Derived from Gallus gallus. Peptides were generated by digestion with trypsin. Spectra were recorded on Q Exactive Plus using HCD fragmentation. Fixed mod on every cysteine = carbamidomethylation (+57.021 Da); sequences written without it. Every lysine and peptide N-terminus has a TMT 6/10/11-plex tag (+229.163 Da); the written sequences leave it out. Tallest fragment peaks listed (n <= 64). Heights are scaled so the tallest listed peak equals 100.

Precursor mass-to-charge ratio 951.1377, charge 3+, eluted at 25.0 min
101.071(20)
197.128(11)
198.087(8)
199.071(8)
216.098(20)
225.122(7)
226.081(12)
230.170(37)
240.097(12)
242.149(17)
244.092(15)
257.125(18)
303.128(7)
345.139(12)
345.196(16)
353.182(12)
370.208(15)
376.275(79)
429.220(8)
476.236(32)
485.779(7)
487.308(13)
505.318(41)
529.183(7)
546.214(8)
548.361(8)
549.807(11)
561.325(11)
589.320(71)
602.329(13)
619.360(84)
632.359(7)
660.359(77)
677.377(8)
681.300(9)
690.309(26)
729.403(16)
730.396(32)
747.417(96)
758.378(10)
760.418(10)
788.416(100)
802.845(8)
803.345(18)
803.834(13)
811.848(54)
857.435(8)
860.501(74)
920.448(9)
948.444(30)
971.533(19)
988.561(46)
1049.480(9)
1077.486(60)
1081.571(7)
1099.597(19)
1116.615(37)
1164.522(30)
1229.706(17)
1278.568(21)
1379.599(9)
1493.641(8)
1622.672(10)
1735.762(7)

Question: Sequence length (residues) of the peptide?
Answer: 20 amino acid residues.

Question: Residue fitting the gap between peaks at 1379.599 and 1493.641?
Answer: Spacing 114.042 -> asparagine (N), residue mass 114.043.

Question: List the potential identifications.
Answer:
- DMLAQCESNTNELQQLQNEK (prob. 99%)

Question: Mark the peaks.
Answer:
- b5, 788.416
- y4, 747.417
- y3, 619.360
- y1, 376.275
- b4, 660.359
- y5, 860.501
- b3, 589.320
- b7, 1077.486
- y6, 988.561
- y2, 505.318
- y7, 1116.615
- tag ion, 230.170
- y4-NH3, 730.396
- b2, 476.236
- b6, 948.444
- b8, 1164.522
- b9, 1278.568
- immonium Q, 101.071
- int. NT, 216.098
- y6-NH3, 971.533
- y7-NH3, 1099.597
- int. QQ, 257.125
- int. LQ, 242.149
- y8, 1229.706
- b1, 345.196
- y4-H2O, 729.403
- int. NE, 244.092
- int. LQQ, 370.208
- y2-H2O, 487.308
- y3-NH3, 602.329
- int. TNE, 345.139
- int. NE-H2O, 226.081
- y7-H2O²⁺, 549.807
- a3, 561.325
- a5, 760.418
- a6, 920.448
- b10, 1379.599
- b11, 1493.641
- int. NT-H2O, 198.087
- int. SNT, 303.128
- y6-H2O²⁺, 485.779
- b13, 1735.762
- a4, 632.359

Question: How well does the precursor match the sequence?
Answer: A theoretical m/z of 951.1371 puts the error at +0.7 ppm.

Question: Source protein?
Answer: Serine/threonine-protein kinase 10 (STK10, F1NBT0), residues 869 to 888.